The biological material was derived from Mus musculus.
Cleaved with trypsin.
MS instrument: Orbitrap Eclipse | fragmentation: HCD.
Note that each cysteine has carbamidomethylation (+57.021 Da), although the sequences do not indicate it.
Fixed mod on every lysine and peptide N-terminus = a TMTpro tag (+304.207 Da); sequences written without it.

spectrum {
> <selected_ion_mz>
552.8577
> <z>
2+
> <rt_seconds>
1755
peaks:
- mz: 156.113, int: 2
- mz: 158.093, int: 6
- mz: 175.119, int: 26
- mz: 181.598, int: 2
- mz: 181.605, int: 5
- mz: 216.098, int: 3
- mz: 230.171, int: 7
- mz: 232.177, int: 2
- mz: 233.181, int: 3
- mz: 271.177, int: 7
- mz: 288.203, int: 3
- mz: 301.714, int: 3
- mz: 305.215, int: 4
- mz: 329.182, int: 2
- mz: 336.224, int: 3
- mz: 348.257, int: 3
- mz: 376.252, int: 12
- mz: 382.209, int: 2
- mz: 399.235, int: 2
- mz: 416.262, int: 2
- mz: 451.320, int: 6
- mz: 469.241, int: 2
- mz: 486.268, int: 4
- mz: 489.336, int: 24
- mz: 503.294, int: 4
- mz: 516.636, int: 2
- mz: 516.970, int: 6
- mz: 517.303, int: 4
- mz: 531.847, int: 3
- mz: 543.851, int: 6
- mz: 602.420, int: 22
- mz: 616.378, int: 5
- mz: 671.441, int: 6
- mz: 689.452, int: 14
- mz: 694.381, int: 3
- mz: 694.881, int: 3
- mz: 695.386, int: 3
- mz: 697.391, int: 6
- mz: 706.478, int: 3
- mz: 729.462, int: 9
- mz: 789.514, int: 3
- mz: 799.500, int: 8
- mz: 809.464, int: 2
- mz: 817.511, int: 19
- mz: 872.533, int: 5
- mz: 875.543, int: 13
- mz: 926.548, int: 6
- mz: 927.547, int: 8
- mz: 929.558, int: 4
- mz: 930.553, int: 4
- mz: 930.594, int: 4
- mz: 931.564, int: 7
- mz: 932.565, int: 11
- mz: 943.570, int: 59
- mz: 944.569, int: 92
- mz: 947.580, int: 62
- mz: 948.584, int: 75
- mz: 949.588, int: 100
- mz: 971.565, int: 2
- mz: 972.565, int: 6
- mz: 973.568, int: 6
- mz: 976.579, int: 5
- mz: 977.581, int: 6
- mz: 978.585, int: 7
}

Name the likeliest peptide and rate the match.
ALLSQLR (prob. 99%)

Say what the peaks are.
158.093 [y(1)-NH3+], 175.119 [y(1)+], 271.177 [y(2)-NH3+], 288.203 [y(2)+], 305.215 [tag ion], 329.182 [internal-LSQ], 348.257 [a(1)+], 376.252 [b(1)+], 399.235 [y(3)-NH3+], 416.262 [y(3)+], 486.268 [y(4)-NH3+], 489.336 [b(2)+], 503.294 [y(4)+], 543.851 [p-H2O++], 602.420 [b(3)+], 616.378 [y(5)+], 671.441 [b(4)-H2O+], 689.452 [b(4)+], 729.462 [y(6)+], 789.514 [a(5)+], 799.500 [b(5)-H2O+], 817.511 [b(5)+], 930.594 [b(6)+]

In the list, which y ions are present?
y1, y2, y3, y4, y5 and y6.

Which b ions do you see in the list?
b1, b2, b3, b4, b5 and b6.

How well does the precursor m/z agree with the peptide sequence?
Theoretical m/z 552.8566; mass error +1.9 ppm.

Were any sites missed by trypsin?
None were missed.